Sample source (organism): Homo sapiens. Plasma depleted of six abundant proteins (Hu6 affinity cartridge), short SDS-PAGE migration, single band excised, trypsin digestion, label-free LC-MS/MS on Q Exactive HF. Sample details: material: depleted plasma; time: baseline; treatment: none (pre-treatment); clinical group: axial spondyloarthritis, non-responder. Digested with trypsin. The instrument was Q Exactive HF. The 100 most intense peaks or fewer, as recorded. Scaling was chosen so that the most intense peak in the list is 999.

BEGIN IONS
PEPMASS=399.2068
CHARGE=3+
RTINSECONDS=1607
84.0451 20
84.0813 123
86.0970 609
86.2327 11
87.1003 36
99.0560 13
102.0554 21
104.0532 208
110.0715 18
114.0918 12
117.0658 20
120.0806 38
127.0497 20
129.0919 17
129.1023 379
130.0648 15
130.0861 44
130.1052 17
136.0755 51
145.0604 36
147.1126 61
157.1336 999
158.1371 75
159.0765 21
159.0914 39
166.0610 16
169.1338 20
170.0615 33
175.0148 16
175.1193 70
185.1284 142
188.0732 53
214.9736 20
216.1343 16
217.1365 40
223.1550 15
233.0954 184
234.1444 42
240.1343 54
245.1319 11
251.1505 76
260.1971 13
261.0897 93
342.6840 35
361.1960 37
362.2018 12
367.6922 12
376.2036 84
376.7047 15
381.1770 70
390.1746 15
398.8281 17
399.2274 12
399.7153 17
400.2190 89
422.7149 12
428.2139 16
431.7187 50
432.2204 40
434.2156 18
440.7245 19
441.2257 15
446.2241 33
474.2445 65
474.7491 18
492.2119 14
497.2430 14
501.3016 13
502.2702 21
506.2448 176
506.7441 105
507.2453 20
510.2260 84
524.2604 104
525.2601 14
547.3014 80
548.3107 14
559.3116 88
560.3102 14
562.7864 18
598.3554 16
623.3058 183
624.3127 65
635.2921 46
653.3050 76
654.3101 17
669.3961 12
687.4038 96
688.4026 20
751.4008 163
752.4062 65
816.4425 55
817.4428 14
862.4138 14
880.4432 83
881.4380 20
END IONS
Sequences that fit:
1. AIMEKLEM[Oxidation]SK | 0.99
PTMs: oxidation on M8
Elemental formula: C50H90N12O17S2
Calculated mass: 1194.5988 Da
Mass error: -0.2 ppm
Intensity explained: 78%
Bond coverage: 9 of 9
Protein match: Plasma protease C1 inhibitor (SERPING1, P05155)
Species: Homo sapiens
Precursor neutral mass: 1194.599 Da
Residues the ladder does not order: none
Peak identities: 147.1126 y1, 234.1444 y2, 381.1770 y3, 510.2260 y4, 623.3058 y5, 751.4008 y6, 376.2036 y6++, 880.4432 y7, 440.7245 y7++, 506.2448 y8++, 562.7864 y9++, 185.1284 b2, 129.1023 y1-H2O, 130.0861 y1-NH3, 216.1343 y2-H2O, 446.2241 y4-CH4SO, 492.2119 y4-H2O, 559.3116 y5-CH4SO, 687.4038 y6-CH4SO, 367.6922 y6-NH3++, 816.4425 y7-CH4SO, 431.7187 y7-H2O++, 474.2445 y8-CH4SO++, 497.2430 y8-H2O++, 157.1336 a2, 217.1365 int. IM-CO, 233.0954 int. ME-CO, 245.1319 int. IM, 261.0897 int. ME, 502.2702 int. IMEK, 84.0451 imm. E-H2O, 84.0813 imm. K-NH3, 86.0970 imm. L/I, 102.0554 imm. E, 104.0532 imm. M, 87.1003 imm. L/I M+1, 130.1052 y1-H2O M+1, 158.1371 a2 M+1, 376.7047 y6++ M+1, 432.2204 y7-H2O++ M+1, 441.2257 y7++ M+1, 474.7491 y8-CH4SO++ M+1, 506.7441 y8++ M+1, 507.2453 y8++ M+2, 560.3102 y5-CH4SO M+1, 624.3127 y5 M+1, 688.4026 y6-CH4SO M+1, 752.4062 y6 M+1, 817.4428 y7-CH4SO M+1